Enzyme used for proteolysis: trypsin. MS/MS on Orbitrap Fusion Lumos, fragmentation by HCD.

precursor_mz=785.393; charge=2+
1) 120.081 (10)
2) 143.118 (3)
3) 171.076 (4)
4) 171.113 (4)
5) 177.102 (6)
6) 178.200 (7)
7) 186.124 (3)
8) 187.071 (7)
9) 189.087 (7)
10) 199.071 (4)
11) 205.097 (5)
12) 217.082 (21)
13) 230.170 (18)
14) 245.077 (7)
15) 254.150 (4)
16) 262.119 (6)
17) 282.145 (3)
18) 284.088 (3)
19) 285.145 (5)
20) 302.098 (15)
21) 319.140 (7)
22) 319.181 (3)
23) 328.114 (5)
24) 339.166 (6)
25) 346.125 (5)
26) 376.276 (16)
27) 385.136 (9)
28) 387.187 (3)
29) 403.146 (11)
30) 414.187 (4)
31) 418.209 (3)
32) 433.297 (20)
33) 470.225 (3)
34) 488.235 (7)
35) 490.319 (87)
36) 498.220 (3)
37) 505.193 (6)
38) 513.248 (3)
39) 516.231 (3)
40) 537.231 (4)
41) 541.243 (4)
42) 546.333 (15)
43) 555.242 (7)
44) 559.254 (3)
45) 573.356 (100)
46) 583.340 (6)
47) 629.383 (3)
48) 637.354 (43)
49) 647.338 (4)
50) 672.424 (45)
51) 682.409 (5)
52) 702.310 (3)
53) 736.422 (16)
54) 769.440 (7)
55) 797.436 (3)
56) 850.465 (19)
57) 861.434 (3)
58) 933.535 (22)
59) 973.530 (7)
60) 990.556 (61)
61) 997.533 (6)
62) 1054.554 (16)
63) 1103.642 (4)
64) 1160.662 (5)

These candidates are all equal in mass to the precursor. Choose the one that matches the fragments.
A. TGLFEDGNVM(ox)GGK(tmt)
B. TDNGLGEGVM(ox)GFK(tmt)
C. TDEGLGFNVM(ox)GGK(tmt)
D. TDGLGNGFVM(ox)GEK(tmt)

Answer: C

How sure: 0.99
Peak annotations: 376.28 is y1; 433.30 is y2; 490.32 is y3; 637.35 is y4; 736.42 is y5; 850.47 is y6; 997.53 is y7; 1054.55 is y8; 217.08 is b2; 346.13 is b3; 403.15 is b4; 516.23 is b5; 573.36 is y4-CH4SO; 672.42 is y5-CH4SO; 933.54 is y7-CH4SO; 990.56 is y8-CH4SO; 1103.64 is y9-CH4SO; 1160.66 is y10-CH4SO; 199.07 is b2-H2O; 328.11 is b3-H2O; 385.14 is b4-H2O; 498.22 is b5-H2O; 555.24 is b6-H2O; 702.31 is b7-H2O; 189.09 is a2; 488.24 is a5; 143.12 is int(GL-CO); 171.11 is int(GL); 177.10 is int(GF-CO); 187.07 is int(EG); 205.10 is int(GF); 245.08 is int(DE); 262.12 is int(FN); 284.09 is int(DEG-H2O); 302.10 is int(DEG); 319.14 is int(GFN); 418.21 is int(GFNV); 120.08 is immonium F; 230.17 is intact tag